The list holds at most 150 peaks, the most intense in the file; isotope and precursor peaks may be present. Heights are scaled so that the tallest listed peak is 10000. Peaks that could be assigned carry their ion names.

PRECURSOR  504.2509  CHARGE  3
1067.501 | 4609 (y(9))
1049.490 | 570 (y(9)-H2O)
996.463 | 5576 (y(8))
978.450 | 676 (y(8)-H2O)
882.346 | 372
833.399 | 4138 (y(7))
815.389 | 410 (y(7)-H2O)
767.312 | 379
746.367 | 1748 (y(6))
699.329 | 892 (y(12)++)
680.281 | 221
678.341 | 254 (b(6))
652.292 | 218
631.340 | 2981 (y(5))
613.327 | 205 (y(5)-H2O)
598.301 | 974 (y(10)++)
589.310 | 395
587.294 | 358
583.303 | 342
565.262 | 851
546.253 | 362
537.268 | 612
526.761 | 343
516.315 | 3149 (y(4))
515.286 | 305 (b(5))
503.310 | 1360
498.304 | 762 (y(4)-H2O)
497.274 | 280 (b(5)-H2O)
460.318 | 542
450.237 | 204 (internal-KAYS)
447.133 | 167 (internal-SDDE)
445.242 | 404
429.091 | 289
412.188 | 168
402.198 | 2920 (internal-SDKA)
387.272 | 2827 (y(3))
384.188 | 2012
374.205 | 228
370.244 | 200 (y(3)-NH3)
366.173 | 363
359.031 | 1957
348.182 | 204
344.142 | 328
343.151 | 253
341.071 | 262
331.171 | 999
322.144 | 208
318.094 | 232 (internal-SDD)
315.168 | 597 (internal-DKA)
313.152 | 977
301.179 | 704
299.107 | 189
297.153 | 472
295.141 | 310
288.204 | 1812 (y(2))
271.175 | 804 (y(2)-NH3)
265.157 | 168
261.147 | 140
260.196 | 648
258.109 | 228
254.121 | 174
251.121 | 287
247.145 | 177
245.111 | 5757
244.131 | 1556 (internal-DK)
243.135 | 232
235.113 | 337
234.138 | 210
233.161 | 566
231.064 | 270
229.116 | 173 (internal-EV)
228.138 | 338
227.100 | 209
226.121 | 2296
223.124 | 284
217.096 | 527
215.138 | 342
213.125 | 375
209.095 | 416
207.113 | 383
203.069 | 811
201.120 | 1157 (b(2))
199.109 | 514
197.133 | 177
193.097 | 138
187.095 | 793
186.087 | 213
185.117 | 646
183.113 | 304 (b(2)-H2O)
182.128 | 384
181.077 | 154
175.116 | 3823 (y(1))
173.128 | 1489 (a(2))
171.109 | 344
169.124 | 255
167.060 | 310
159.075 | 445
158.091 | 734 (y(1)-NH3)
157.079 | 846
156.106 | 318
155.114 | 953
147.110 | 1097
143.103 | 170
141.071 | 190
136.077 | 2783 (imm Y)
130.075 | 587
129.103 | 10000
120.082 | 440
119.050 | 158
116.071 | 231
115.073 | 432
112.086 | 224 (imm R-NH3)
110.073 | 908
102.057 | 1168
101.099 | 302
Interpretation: ISDKAYSDDEVIR
ID confidence: 0.99
Modifications: none; Formula: C64H103N17O25; Calculated mass: 1509.7311 Da; Precursor error: -0.2 ppm; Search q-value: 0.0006; Neutral mass: 1509.731 Da

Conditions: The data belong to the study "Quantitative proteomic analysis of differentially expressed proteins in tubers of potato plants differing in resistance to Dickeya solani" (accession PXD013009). The sample material stems from Solanum tuberosum. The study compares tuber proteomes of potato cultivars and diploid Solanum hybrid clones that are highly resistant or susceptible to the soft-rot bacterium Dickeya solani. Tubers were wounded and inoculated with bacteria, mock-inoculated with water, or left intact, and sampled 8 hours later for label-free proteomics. The sample: material: tuber tissue. Protein cleavage by trypsin. Run on Q Exactive.